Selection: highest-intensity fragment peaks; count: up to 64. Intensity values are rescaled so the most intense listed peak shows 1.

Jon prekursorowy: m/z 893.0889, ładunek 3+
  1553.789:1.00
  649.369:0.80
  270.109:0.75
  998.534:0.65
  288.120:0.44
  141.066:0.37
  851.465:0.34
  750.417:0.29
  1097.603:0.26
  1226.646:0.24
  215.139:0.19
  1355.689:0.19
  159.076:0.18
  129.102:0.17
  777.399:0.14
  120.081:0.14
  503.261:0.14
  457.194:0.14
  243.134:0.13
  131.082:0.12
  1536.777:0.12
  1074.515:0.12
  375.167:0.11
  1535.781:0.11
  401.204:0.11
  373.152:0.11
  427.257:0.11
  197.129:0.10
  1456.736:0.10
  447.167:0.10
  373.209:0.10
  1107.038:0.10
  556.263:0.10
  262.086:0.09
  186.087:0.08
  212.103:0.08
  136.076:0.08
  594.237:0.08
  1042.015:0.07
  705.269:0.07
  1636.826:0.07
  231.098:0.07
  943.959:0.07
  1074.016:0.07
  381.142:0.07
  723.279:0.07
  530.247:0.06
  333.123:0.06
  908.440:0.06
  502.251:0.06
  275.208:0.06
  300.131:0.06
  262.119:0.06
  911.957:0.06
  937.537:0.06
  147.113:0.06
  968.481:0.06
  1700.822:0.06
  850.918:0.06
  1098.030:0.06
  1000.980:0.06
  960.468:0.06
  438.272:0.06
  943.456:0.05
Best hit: GTEIEFNANM[+15.9949]PTEEVFTTPNYKK with an M+1 precursor [likely]; alternatively GTEIEFNAN[+0.9840]M[+15.9949]PTEEVFTTPNYKK [long shot]
The extra dalton could be deamidation or an isotope peak.
Marked peaks, assuming the first: 147.113 -> y1; 275.208 -> y2; 438.272 -> y3; 649.369 -> y5; 750.417 -> y6; 851.465 -> y7; 998.534 -> y8; 1097.603 -> y9; 1226.646 -> y10; 1355.689 -> y11; 1456.736 -> y12; 1553.789 -> y13; 777.399 -> y13++; 1700.822 -> y14; 850.918 -> y14++; 943.456 -> y16++; 1074.016 -> y18++; 159.076 -> b2; 288.120 -> b3; 401.204 -> b4; 530.247 -> b5; 129.102 -> y1-H2O; 1535.781 -> y13-H2O; 1636.826 -> y14-CH4SO; 1042.015 -> y18-CH4SO++; 141.066 -> b2-H2O; 270.109 -> b3-H2O; 131.082 -> a2; 373.209 -> a4; 502.251 -> a5; 186.087 -> NA internal; 212.103 -> PN internal; 215.139 -> EI-CO internal; 231.098 -> TE internal; 243.134 -> EI internal; 262.086 -> NM[+15.9949] internal; 262.119 -> FN internal; 300.131 -> NAN internal; 333.123 -> ANM[+15.9949] internal; 375.167 -> PNY internal; 447.167 -> NANM[+15.9949] internal; 457.194 -> PTEE internal; 503.261 -> PNYK internal; 556.263 -> PTEEV internal; 120.081 -> imm F; 136.076 -> imm Y; 943.959 -> y16++ isotope; 1074.515 -> y18++ isotope; 1536.777 -> y13-H2O isotope

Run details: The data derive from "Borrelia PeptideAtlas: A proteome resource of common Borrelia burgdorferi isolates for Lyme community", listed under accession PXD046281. Organism of origin: Borreliella burgdorferi. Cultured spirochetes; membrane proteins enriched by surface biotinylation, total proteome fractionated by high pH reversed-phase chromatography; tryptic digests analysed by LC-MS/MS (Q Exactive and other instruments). Sample details: run type: fraction series; strain: B31-5A4; extract: total proteome, high pH reversed-phase fractionation; fraction: fraction 1.